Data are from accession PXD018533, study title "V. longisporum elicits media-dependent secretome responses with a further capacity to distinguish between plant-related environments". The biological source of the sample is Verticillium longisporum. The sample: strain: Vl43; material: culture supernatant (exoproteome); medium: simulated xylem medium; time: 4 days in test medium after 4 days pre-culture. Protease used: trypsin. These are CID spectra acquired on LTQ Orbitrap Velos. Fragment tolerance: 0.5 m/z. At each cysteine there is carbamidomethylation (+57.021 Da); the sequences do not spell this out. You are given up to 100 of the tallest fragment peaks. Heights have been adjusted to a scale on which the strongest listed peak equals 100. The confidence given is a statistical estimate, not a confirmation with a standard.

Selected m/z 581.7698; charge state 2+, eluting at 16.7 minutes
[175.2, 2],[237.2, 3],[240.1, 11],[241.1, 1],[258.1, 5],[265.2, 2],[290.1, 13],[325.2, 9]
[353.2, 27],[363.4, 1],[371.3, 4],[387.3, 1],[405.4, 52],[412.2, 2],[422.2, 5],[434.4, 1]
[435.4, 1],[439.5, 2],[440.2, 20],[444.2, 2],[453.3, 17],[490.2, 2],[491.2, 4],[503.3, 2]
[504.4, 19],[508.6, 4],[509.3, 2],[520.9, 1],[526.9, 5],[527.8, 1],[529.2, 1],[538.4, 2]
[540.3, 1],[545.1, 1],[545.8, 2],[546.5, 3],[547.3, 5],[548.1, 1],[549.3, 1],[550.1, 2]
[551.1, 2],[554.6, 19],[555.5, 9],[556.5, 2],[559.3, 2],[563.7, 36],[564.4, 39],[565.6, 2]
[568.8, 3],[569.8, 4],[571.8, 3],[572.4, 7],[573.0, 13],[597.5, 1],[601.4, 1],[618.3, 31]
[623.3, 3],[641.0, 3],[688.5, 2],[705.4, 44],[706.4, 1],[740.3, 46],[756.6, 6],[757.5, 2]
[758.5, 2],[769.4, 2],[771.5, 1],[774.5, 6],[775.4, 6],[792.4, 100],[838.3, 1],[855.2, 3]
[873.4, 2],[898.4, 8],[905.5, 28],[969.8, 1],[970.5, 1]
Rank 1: EQISSNVDDR (99%)
Modifications: none; Molecular formula: C45H75N15O21; Calculated monoisotopic mass: 1161.5262 Da; Explained intensity: 66%; Measured neutral mass: 1161.525 Da; Order not fixed by the main ion series: E1-Q2
Peak annotations:
- y7, 792.4
- y3, 405.4
- b7-H2O, 740.3
- y6, 705.4
- y5, 618.3
- y8, 905.5
- b3-H2O or y6++, 353.2
- b4-H2O, 440.2
- y4, 504.4
- y8++, 453.3
- p-H2O++, 573.0
- y2, 290.1
- b2-H2O, 240.1
- y7-NH3, 775.4
- y7-H2O, 774.5
- b2, 258.1
- b3, 371.3
- b7, 758.5
- b8, 873.4
- y1, 175.2
- y6 M+1, 706.4